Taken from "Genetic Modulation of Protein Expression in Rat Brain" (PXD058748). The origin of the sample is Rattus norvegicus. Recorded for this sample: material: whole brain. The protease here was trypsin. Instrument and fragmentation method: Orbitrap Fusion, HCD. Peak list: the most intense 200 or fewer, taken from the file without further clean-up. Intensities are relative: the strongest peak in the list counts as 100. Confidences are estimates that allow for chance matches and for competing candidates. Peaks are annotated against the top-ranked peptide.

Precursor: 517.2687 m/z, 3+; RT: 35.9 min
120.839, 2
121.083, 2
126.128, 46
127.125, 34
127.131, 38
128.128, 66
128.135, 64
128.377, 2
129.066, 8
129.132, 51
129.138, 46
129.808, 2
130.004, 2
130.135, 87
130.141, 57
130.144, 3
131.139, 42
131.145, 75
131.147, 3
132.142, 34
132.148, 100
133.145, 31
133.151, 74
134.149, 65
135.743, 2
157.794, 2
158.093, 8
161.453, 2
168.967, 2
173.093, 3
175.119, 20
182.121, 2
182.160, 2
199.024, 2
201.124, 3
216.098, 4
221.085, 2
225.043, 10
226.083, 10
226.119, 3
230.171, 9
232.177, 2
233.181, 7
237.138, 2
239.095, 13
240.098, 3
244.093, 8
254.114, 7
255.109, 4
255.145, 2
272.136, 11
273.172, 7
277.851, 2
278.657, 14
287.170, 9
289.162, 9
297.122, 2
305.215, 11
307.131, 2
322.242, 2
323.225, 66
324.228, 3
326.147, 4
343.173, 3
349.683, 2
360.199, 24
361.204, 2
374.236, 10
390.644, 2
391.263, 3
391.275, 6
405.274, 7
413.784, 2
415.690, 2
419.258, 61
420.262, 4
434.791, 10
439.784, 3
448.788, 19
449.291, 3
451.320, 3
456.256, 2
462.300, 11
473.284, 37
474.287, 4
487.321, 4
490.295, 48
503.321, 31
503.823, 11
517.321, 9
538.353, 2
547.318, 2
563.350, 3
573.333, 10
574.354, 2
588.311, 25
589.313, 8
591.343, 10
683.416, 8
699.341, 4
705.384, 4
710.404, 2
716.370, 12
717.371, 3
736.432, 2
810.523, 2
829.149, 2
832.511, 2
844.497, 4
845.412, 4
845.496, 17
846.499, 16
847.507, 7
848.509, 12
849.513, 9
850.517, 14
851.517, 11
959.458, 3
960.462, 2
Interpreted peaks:
mz,ion
175.119,y1
289.162,y2
360.199,y3
473.284,y4
588.311,y5
716.370,y6
845.412,y7
959.458,y8
419.258,b1
490.295,b2
591.343,b3
705.384,b4
158.093,y1-17
272.136,y2-17
343.173,y3-17
456.256,y4-17
699.341,y6-17
349.683,y6-18^2+
573.333,b3-18
391.263,a1
462.300,a2
563.350,a3
173.093,int. AT
216.098,int. TN
226.083,int. NE-18
244.093,int. NE
305.215,whole tag
126.128,reporter ion
127.125,reporter ion
127.131,reporter ion
128.128,reporter ion
128.135,reporter ion
129.132,reporter ion
129.138,reporter ion
130.135,reporter ion
130.141,reporter ion
130.144,reporter ion
131.139,reporter ion
131.145,reporter ion
131.147,reporter ion
132.142,reporter ion
132.148,reporter ion
133.145,reporter ion
133.151,reporter ion
134.149,reporter ion
361.204,y3 iso1
420.262,b1 iso1
474.287,y4 iso1
589.313,y5 iso1
717.371,y6 iso1
960.462,y8 iso1
Proposed peptide: (tmtpro)-NATNEQDLANR
ID confidence: 0.99
Mods: a TMTpro tag on the N-terminus
Chemical formula: C56[13C]7H105N19[15N]2O24
Error: +1.7 ppm
Share of listed intensity explained: 74%
Bond coverage: 10 of 10
Neutral mass: 1548.784 Da
Residues the ladder does not order: none